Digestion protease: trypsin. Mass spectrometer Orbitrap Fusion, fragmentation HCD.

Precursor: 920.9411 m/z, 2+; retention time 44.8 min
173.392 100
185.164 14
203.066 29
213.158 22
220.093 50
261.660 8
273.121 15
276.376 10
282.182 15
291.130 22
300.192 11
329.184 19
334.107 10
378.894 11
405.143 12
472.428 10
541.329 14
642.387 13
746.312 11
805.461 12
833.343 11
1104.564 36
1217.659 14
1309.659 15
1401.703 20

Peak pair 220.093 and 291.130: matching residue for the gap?
That is a gap of 71.037, so it matches alanine (A) (residue mass 71.037).

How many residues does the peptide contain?
A total of 17 residues.

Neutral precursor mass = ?
1839.868 Da, i.e. (m/z − 1.00728) × 2.

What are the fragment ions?
y2 +SN (220.093), y3 +A (291.130), b2 +VI (213.158), b3 +S (300.192), b5 +LQ (541.329), b6 +T (642.387), b7 +Y (805.461), b10 +ANN (1104.564), b11 +I (1217.659), y2-NH3 (203.066), y3-H2O (273.121), y4-NH3 (405.143), y8-H2O (833.343), b3-H2O (282.182), b13-H2O (1401.703), a2 (185.164), internal-SLQ (329.184), internal-DSM (334.107)

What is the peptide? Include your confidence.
{"VISLQTYANNIDSMASN": "99%"}

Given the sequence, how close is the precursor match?
Using the theoretical m/z of 920.9409, one obtains an error of +0.2 ppm.

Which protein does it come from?
Transposase DDE domain-containing protein (FEAC_29680, A0A0D8FSU1), residues 275 to 291 (not unique: other genes encoding it, 1).